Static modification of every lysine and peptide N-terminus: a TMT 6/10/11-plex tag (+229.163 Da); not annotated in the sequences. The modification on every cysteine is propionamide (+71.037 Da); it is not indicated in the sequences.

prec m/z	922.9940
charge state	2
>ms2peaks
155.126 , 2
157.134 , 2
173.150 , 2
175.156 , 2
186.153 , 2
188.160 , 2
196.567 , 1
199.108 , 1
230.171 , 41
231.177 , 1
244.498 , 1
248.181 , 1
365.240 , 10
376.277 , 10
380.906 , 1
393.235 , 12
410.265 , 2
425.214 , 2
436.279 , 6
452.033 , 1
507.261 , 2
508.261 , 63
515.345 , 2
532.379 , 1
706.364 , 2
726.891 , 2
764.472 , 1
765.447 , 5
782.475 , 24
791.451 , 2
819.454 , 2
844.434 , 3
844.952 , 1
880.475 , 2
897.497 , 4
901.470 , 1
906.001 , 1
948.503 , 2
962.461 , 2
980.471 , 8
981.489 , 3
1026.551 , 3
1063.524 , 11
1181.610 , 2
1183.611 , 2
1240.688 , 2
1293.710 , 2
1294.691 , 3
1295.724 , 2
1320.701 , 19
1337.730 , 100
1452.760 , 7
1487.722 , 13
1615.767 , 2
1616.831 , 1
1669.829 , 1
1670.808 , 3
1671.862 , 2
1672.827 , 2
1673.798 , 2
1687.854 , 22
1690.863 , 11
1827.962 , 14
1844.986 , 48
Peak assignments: 376.277 -> y1+, 532.379 -> y2+, 782.475 -> y4+, 897.497 -> y5+, 1026.551 -> y6+, 1240.688 -> y8+, 1337.730 -> y9+, 1452.760 -> y10+, 726.891 -> y10++, 393.235 -> b1+, 508.261 -> b2+, 706.364 -> b4+, 819.454 -> b5+, 948.503 -> b6+, 1063.524 -> b7+, 515.345 -> y2-NH3+, 764.472 -> y4-H2O+, 765.447 -> y4-NH3+, 880.475 -> y5-NH3+, 1320.701 -> y9-NH3+, 365.240 -> a1+, 791.451 -> a5+, 1844.986 -> precursor+, 199.108 -> int PT, 230.171 -> intact tag
Best candidate: YDPTIEDSYRK
Chance of being right: 99%
Mods: only the fixed ones | Elemental formula: C77[13C]8H131N17[15N]2O26 | Explained intensity: 74% | Observed mass: 1843.973 Da | Order not fixed by the main ion series: S8-Y9

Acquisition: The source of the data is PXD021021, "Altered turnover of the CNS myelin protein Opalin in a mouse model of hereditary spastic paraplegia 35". Sample source (organism): Mus musculus. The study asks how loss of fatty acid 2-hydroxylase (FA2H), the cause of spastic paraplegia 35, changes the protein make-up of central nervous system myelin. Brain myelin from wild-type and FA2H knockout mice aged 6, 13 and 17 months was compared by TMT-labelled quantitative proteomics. The sample: material: brain myelin; mixed conditions: wild type and FA2H knockout at 6, 13 and 17 months. Digestion protease: trypsin. Measured on LTQ Orbitrap Velos. Processing: isotope clusters collapsed and converted to charge 1; other peaks left as measured.